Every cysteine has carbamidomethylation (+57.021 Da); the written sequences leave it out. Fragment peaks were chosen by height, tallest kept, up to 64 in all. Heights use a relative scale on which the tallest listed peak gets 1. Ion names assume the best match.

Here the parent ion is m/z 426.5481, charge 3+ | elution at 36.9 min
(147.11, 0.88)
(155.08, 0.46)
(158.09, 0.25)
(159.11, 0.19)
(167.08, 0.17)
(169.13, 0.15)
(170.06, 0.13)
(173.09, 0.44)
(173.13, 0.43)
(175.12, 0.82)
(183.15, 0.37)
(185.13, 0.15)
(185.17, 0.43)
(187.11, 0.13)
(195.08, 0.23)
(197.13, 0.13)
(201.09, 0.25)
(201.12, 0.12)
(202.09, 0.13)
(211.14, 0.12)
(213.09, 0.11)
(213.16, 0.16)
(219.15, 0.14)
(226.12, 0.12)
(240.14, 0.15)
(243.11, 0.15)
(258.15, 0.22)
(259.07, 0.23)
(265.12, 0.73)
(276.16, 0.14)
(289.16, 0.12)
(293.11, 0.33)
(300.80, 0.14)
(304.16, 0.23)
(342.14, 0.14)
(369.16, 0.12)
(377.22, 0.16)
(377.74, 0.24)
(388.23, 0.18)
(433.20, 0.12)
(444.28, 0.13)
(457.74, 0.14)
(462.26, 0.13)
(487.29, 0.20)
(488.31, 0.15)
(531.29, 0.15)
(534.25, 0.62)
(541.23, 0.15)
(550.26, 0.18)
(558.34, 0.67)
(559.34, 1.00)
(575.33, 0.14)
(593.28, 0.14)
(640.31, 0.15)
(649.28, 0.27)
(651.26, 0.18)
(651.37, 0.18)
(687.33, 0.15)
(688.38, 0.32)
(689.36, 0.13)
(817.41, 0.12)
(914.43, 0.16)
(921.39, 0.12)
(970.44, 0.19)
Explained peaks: y1 = 147.11; y5 = 550.26; y6 = 687.33; y9 = 970.44; y10^2 = 534.25; b2 = 211.14; y4-NH3^2 = 187.11; a2 = 183.15
Potential peptides:
- LPPGPEHCSGVK: good
PTMs: only the fixed ones
Chemical formula: C55H88N16O17S
Calculated mass: 1276.6234 Da
Explained intensity: 17%
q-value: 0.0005
Observed mass: 1276.622 Da
Stretches of unproven order: L1-P2, G4-E6, C8-V11

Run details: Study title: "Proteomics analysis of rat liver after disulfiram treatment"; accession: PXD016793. This one is from Rattus norvegicus. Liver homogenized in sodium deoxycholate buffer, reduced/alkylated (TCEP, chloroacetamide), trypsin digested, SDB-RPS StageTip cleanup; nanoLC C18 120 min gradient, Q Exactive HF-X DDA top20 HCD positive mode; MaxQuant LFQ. The enzyme used for digestion was trypsin. Acquired with HCD fragmentation.